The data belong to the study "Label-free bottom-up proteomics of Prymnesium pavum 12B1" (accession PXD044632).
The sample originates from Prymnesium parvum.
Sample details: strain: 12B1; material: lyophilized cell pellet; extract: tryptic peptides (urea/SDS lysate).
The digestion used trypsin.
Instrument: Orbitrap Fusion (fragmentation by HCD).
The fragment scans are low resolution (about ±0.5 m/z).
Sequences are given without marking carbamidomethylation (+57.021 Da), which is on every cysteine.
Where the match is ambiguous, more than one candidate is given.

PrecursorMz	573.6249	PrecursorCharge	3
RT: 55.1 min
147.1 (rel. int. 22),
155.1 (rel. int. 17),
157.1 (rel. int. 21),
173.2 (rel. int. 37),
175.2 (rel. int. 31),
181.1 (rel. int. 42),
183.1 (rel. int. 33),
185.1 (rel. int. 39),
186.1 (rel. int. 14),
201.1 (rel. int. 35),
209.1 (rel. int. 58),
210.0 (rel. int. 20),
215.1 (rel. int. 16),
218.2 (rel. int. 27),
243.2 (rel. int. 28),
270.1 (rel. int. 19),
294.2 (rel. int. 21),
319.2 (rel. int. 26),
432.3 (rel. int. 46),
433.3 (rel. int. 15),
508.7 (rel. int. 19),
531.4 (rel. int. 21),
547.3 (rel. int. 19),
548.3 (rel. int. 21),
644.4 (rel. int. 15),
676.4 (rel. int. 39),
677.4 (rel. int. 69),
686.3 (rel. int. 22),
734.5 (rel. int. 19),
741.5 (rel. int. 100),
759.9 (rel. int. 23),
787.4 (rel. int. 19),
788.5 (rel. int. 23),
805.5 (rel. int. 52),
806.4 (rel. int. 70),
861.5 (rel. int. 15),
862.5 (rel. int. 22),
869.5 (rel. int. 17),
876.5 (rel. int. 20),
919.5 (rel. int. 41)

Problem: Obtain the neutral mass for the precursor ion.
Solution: The m/z less the proton mass (1.00728), all multiplied by 3, is 1717.853 Da.

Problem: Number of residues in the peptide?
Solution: It contains 16 residues.

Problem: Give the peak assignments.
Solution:
- y1, 175.2
- y3++, 181.1
- y4, 432.3
- y5, 531.4
- y6, 644.4
- y7, 741.5
- y8, 869.5
- y13++, 686.3
- y14++, 759.9
- b2, 201.1
- b4++, 218.2
- y1-H2O, 157.1
- b2-H2O, 183.1
- a2, 173.2
- y4 13C, 433.3

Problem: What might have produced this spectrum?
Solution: EAFSTNAEKPLVAADR
P(correct): 99%
Lower-ranked matches: none in contention

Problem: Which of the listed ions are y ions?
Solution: y1, y3, y4, y5, y6, y7, y8, y13 and y14.

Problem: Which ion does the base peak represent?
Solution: The peak at m/z 741.5 is assigned to y7, which represents the last 7 residues (PLVAADR), charge 1+.

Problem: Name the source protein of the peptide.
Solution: PDZ domain-containing protein (AB1Y20_007720, A0AB34IVU3), residues 27 to 42.

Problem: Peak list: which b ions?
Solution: b2 and b4.